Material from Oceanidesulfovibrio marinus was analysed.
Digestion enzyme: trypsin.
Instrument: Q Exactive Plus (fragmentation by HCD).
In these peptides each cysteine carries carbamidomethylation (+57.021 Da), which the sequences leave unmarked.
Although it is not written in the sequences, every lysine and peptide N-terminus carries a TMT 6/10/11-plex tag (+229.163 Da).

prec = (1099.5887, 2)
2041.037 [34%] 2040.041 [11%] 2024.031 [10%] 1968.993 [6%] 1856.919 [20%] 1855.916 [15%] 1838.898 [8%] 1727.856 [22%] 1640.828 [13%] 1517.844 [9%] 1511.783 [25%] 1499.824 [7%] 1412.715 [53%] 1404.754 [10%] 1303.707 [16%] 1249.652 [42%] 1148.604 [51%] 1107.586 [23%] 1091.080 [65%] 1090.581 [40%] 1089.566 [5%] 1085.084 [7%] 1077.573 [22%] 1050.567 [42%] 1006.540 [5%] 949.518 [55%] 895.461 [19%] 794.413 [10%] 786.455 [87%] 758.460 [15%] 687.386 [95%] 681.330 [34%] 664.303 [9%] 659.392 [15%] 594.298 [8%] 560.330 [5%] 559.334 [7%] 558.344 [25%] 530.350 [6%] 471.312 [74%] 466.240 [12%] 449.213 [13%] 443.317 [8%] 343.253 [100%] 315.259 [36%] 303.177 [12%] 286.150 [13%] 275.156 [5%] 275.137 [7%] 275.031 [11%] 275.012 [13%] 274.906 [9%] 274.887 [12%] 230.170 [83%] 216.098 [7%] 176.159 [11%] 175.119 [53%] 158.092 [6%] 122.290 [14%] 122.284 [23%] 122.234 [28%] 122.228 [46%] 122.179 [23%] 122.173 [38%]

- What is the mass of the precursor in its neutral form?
  Taking the proton mass 1.00728 off the m/z and then multiplying by 2 gives 2197.163 Da.

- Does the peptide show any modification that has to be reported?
  Negative.

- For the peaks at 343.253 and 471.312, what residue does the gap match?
  The distance between the peaks is 128.059, which fits the residue mass of glutamine (Q), 128.059.

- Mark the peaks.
  175.12  y1 +R
303.18  y2 +Q
466.24  y3 +Y
594.30  y4 +Q
681.33  y5 +S
794.41  y6 +I
895.46  y7 +T
1148.60  y10 +GPV
1249.65  y11 +T
1412.72  y12 +Y
1511.78  y13 +V
1640.83  y14 +E
1727.86  y15 +S
1855.92  y16 +Q
343.25  b1 +L
471.31  b2 +Q
558.34  b3 +S
687.39  b4 +E
786.46  b5 +V
949.52  b6 +Y
1050.57  b7 +T
1107.59  b8 +G
1303.71  b10 +PV
1404.75  b11 +T
1517.84  b12 +I
158.09  y1-NH3
286.15  y2-NH3
449.21  y3-NH3
664.30  y5-NH3
1838.90  y16-NH3
1089.57  b8-H2O
1499.82  b12-H2O
315.26  a1
443.32  a2
530.35  a3
659.39  a4
758.46  a5
1090.58  precursor-H2O(2+)
1091.08  precursor-NH3(2+)
216.10  internal QS
230.17  intact tag
1856.92  y16+i

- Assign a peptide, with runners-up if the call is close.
  LQSEVYTGPVTISQYQR (very strong)

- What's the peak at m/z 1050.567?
  Identity of m/z 1050.567: b7 - the first 7 residues (LQSEVYT), charge 1+.

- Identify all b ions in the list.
  b1, b2, b3, b4, b5, b6, b7, b8, b10, b11 and b12.

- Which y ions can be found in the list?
  y1, y2, y3, y4, y5, y6, y7, y10, y11, y12, y13, y14, y15 and y16.